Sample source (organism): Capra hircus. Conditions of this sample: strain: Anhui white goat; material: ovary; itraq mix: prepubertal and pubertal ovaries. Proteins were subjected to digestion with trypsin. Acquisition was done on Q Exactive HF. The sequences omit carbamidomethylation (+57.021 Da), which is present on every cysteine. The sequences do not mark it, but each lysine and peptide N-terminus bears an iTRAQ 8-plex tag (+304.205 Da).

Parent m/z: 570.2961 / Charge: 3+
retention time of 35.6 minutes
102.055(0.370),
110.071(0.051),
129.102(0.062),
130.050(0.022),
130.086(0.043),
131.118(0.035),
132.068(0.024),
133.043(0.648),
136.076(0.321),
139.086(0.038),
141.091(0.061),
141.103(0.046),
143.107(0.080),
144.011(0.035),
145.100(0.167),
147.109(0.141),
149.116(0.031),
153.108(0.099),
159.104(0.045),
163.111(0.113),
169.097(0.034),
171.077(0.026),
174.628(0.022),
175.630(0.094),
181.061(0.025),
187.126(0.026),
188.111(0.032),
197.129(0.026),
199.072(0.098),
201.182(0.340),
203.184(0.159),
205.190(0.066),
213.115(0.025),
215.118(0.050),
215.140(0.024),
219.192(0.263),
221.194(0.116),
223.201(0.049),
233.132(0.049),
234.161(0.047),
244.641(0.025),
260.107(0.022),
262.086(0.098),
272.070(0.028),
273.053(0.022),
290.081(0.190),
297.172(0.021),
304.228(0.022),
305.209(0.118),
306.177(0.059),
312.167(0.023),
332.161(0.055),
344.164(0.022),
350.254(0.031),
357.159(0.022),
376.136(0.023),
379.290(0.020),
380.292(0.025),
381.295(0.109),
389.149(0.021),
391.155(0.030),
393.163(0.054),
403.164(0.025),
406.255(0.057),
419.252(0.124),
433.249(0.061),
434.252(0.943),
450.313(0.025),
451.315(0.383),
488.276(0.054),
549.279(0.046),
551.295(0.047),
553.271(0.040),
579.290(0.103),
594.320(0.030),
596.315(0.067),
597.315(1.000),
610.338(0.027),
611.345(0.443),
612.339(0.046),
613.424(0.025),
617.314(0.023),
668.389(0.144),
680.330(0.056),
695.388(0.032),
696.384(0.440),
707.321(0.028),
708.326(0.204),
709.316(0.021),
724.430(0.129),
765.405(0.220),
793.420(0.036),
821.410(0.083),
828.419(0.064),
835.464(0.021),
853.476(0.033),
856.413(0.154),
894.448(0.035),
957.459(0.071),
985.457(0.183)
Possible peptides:
#1 EYVCELCK (confidence 99%)
Molecular formula: C60[13C]14H121N17[15N]2O22S2
Intensity explained: 57%
Backbone bonds with an ion: 7 of 7
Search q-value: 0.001
Order not fixed by the main ion series: none
Ions assigned: immonium E = 102.055 | immonium C(cam) = 133.043 | immonium Y = 136.076 | internal VC = 260.107 | internal CE-CO = 262.086 | internal CE-H2O = 272.070 | internal CE = 290.081 | whole tag = 305.209 | y2++ = 306.177 | internal VCE = 389.149 | internal CEL = 403.164 | a1 = 406.255 | b1 = 434.252 | y1 = 451.315 | y2-NH3 = 594.320 | b2 = 597.315 | y2 = 611.345 | a3 = 668.389 | b3 = 696.384 | y3 = 724.430 | a4 = 828.419 | y4-H2O = 835.464 | y4 = 853.476 | b4 = 856.413 | a5 = 957.459 | b5 = 985.457